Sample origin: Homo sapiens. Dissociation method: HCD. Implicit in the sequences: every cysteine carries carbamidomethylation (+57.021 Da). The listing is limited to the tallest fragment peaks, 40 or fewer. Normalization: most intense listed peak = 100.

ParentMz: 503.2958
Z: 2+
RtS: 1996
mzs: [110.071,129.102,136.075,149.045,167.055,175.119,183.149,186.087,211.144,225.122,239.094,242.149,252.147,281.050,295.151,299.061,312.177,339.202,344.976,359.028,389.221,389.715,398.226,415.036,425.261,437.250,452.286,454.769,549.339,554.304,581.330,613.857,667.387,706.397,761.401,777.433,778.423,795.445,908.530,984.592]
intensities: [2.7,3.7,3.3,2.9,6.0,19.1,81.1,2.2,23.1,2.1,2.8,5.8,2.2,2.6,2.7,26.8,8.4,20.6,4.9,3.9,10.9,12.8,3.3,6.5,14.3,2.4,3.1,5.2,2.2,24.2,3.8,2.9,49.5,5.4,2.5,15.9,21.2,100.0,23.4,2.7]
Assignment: PIQLEIHR
Assignment confidence: 0.99
Alternatives: none found
Chemical formula: C45H76N14O12; Precursor mass error: +0.3 ppm; Intensity explained: 84%; Backbone bonds with an ion: 7 of 7; Order not shown by the fragments: none
Marked peaks: 795.445 [y6], 183.149 [a2], 667.387 [y5], 554.304 [y4], 908.530 [y7], 211.144 [b2], 778.423 [y6-NH3], 339.202 [b3], 175.119 [y1], 777.433 [y6-H2O], 425.261 [y3], 389.715 [y6-NH3 2+], 389.221 [y6-H2O 2+], 312.177 [y2], 242.149 [internal IQ], 454.769 [y7 2+], 581.330 [b5], 398.226 [y6 2+], 452.286 [b4], 295.151 [y2-NH3], 110.071 [immonium H]